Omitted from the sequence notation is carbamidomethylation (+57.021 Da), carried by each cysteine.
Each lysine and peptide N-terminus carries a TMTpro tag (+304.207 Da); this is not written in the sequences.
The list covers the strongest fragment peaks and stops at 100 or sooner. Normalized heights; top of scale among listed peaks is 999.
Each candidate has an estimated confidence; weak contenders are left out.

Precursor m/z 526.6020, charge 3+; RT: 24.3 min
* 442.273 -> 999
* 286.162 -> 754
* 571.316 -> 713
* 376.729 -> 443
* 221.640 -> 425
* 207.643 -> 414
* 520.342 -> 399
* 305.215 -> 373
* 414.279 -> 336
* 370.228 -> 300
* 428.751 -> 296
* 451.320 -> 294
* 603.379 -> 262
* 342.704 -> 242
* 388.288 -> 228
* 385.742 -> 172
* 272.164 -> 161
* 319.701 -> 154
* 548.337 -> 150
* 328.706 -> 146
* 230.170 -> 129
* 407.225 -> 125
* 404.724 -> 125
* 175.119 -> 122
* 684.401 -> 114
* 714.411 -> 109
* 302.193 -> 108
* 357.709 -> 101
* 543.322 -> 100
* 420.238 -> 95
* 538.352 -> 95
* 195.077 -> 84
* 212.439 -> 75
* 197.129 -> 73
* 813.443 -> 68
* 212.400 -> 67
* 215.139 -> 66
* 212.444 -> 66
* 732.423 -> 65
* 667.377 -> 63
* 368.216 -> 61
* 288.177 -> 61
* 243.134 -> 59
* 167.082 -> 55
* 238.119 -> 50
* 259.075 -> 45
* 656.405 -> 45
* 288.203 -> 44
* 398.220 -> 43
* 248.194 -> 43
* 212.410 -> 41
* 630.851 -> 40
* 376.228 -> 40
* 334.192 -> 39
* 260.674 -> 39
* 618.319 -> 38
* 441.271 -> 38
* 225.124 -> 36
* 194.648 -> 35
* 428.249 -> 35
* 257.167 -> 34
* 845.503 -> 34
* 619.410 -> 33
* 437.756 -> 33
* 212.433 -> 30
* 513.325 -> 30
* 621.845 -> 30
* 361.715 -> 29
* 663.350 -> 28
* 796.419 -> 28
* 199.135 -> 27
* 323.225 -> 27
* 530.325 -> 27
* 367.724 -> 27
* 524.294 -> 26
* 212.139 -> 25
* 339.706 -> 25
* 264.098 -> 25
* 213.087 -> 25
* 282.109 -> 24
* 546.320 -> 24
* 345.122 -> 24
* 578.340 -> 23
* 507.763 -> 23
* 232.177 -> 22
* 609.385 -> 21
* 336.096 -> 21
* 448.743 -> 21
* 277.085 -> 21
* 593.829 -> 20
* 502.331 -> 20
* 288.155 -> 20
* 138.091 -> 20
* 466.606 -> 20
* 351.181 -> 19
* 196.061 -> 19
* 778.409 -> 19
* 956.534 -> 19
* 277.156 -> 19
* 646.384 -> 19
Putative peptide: HELEM(+15.99)S(+79.97)K [confident]
PTMs: oxidation on M5 and phosphorylation on S6 | Elemental formula: C52[13C]14H111N12[15N]4O23PS | Calculated mass: 1576.7817 Da | Precursor error: +1.5 ppm | Explained intensity: 50% | Backbone bonds with an ion: 6 of 6 | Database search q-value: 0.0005 | Precursor neutral mass: 1576.784 Da
Assignments:
442.273	b1
286.162	b2(2+)
571.316	b2
221.640	b1(2+)
520.342	y2-H3PO4
305.215	intact tag
414.279	a1
451.320	y1
342.704	b3(2+)
407.225	b4(2+)
684.401	b3
543.322	a2
813.443	b4
215.139	EL-CO internal
667.377	y3-H3PO4
243.134	EL internal
259.075	EM(+15.99)-H2O internal
656.405	a3
398.220	b4-H2O(2+)
334.192	y3-H3PO4(2+)
260.674	y2-H3PO4(2+)
618.319	y2
225.124	EL-H2O internal
796.419	y4-H3PO4
277.085	EM(+15.99) internal
277.156	b2-H2O(2+)

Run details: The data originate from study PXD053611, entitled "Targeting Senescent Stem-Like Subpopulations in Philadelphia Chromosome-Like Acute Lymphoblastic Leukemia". The specimen is from Mus musculus. The sample: run type: fraction series; material: leukemia cells from xenograft; health: CRLF2-rearranged Ph-like B-cell acute lymphoblastic leukemia; treatment: ruxolitinib in vivo; extract: TiO2 phosphopeptide enrichment; mixed channels: ruxolitinib 0, 3, 7, 28, 56 days in two xenograft models; fraction: 10. Enzyme: trypsin. How were the spectra acquired? On Q Exactive HF, using HCD.